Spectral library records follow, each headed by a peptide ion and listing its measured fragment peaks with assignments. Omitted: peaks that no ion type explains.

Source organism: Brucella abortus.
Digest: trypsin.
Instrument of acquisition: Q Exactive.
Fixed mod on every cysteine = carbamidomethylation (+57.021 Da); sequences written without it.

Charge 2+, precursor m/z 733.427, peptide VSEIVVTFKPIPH
156.077   227 y1
159.114   42 a2
169.098   161 b2-18
213.161   98 int IV
215.140   101 int EI-28
217.083   97 int SE
235.120   336 y2-18
243.136   108 int EI
253.130   1000 y2
276.171   105 int FK
298.140   588 b3-18
316.151   513 b3
330.166   222 int SEI
339.240   124 int KPI
401.241   247 a4
411.230   52 b4-18
429.236   487 b4
463.268   390 y4
486.307   40 int FKPI
500.311   48 a5
510.298   60 b5-18
528.306   190 b5
575.858   35 y10(2+)
591.362   166 y5
683.887   36 y12(2+)
738.433   208 y6
839.478   542 y7
938.547   618 y8
1037.618   465 y9
1100.633   32 b10
1150.698   100 y10
1213.717   50 b11
Assignment confidence: near certain

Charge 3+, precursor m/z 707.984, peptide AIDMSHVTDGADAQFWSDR
120.082   205 imm(F)
157.134   874 a2
175.120   572 y1
185.129   187 b2
187.072   59 int AD
209.139   69 int HV-28
237.135   80 int HV
300.156   72 b3
324.165   66 int SHV
377.179   312 y3
410.693   96 y6-18(2+)
471.167   116 int DMSH
563.259   972 y4
655.289   107 b6
710.327   1000 y5
754.355   240 b7
821.363   246 y6-17
838.385   463 y6
855.402   104 b8
909.428   249 y7
970.420   109 b9
1027.442   100 b10
1098.503   112 b11
1152.506   93 y10
1213.507   306 b12
1284.556   100 b13
1368.573   213 y12
1467.652   83 y13
Assignment confidence: near certain

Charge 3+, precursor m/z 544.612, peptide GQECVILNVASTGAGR
175.120   136 y1
360.201   341 y4
371.139   62 int ECV-18
389.148   57 int ECV
461.245   186 y5
548.280   1000 y6
574.227   127 b5
601.310   76 y7-18
619.317   935 y7
670.295   65 b6-17
687.312   182 b6
718.386   145 y8
815.407   57 y9-17
832.430   172 y9
914.448   68 b8
945.499   71 y10
Assignment confidence: near certain

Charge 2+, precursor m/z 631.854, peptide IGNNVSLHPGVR
171.113   38 b2
175.119   160 y1
229.095   33 int NN
257.162   35 a3
286.114   39 int GNN
411.241   38 y4-17
428.263   640 y4
565.320   349 y5
575.318   40 y11(2+)
623.338   46 parent-17(2+)
678.408   160 y6
765.432   1000 y7
835.445   43 b8
864.513   233 y8
960.543   47 y9-18
978.556   70 y9
1149.622   50 y11
Assignment confidence: near certain

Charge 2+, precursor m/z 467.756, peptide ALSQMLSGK
129.102   165 y1-18
130.087   56 y1-17
147.113   77 y1
157.134   1000 a2
185.129   318 b2
204.135   133 y2
216.099   183 int SQ
217.139   56 int ML-28
245.132   41 int ML
258.145   73 int LSG
291.167   303 y3
347.139   200 int SQM
404.251   198 y4
535.292   249 y5
646.322   124 y6-17
663.344   57 y6
750.384   800 y7
Assignment confidence: near certain